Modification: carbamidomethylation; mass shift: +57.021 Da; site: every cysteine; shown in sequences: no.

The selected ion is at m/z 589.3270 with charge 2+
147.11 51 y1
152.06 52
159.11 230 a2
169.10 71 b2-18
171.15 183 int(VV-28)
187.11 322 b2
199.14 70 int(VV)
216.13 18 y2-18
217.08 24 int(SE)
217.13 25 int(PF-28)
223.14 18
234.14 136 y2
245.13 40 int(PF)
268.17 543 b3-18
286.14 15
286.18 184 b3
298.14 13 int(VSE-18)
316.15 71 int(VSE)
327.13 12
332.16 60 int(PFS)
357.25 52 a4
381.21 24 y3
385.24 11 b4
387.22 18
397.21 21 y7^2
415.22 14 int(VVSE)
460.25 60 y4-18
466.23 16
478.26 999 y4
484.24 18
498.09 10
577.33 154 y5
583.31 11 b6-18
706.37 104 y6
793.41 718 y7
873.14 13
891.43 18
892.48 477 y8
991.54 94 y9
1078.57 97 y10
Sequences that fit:
1) VSVVSEVPFSK	0.99
Mods: none | Chemical formula: C54H88N12O17 | Mass error: +0.3 ppm | Matched intensity: 96% | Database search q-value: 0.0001 | Stretches of unproven order: none

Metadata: organism=Caenorhabditis elegans. Recorded for this sample: material: whole worm lysate, RNA bait pulldown; time: gravid adult; medium: NGM plates with E. coli HB101. Digest: trypsin. The instrument in this experiment was Q Exactive. The software merged each recognised isotope cluster into one peak at charge 1.